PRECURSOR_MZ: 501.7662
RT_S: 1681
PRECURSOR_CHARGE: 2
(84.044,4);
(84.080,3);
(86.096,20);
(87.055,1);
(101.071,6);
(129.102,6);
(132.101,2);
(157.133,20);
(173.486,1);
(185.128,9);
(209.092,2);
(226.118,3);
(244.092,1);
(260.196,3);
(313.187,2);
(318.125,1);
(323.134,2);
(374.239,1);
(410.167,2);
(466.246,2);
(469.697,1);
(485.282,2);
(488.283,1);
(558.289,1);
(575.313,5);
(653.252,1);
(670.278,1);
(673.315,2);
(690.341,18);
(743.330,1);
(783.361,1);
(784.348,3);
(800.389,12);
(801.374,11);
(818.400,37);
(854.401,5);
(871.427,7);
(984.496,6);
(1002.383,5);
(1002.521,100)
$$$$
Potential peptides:
  ALQDSNNKL (confidence 0.99)
Molecular formula: C41H71N13O16 | Monoisotopic mass: 1001.5142 Da | Precursor mass error: +3.7 ppm | Share of listed intensity explained: 88% | Cleavages seen: 8 of 8 | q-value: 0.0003 | From protein: Homer protein homolog 3 (HOMER3, Q9NSC5) | Protein positions: 191-199 | Protein's organism: Homo sapiens | Measured neutral mass: 1001.518 Da
Peak annotations: 84.044 Q-NH3 immonium | 84.080 K-NH3 immonium | 86.096 L/I immonium | 87.055 N immonium | 101.071 Q immonium | 132.101 y1 | 157.133 a2 | 185.128 b2 | 244.092 internal QD | 260.196 y2 | 313.187 b3 | 374.239 y3 | 466.246 y8(2+) | 488.283 y4 | 558.289 y5-NH3 | 575.313 y5 | 673.315 y6-NH3 | 690.341 y6 | 743.330 b7 | 800.389 y7-H2O | 801.374 y7-NH3 | 818.400 y7 | 854.401 b8-NH3 | 871.427 b8 | 1002.521 p

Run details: Sample origin: Homo sapiens. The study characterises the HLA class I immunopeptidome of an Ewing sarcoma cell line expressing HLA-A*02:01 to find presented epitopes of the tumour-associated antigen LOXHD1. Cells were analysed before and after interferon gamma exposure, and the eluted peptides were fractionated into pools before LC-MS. Experimental condition: run type: fraction series; strain: SK-N-MC expressing HLA-A*02:01; material: cells; health: Ewing sarcoma; treatment: untreated; extract: HLA class I peptides (bb7.2 immunoprecipitation); fraction: 1. Sample preparation did not include digestion with a protease. For these measurements the instrument was Orbitrap Fusion.